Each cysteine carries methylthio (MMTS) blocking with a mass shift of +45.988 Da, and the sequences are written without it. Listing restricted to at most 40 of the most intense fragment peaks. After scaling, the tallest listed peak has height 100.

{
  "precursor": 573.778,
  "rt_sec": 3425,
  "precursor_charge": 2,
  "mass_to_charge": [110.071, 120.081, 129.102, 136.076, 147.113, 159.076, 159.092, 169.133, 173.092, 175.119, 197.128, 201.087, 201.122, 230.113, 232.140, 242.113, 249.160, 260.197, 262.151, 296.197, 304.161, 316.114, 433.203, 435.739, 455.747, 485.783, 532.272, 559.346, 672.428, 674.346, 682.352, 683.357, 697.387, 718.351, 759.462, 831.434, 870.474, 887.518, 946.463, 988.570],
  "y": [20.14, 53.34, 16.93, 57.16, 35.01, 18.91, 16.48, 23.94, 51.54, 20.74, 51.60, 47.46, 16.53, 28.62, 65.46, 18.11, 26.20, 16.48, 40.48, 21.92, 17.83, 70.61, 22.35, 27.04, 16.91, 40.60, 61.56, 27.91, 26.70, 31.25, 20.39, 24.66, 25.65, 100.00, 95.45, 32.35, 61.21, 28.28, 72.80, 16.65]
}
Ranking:
1) AEDLWVEER 0.99
Mods: none; Elemental formula: C50H75N13O18; Cleavages seen: 7 of 8; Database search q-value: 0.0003; Observed mass: 1145.541 Da
Identified fragments:
  159.092 W immonium
  173.092 a2
  175.119 y1
  201.087 b2
  304.161 y2
  316.114 b3
  433.203 y3
  532.272 y4
  718.351 y5
  831.434 y6
  946.463 y7
Further peaks fit a co-eluting peptide: ASTQSLAEVLK, charge 2, m/z 573.82; its peaks: y1 147.113, b2 159.076, y2 260.197, y5 559.346, y6 672.428, y7 759.462, y8 887.518, y9 988.570

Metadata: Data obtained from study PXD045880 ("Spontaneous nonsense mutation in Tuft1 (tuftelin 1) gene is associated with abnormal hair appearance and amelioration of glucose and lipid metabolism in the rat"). Organism of origin: Rattus norvegicus. Conditions of this sample: strain: BXH6 recombinant inbred; material: liver; genotype: wild type. For digestion, trypsin was used. Spectra were recorded on Orbitrap Exploris 480 using HCD fragmentation.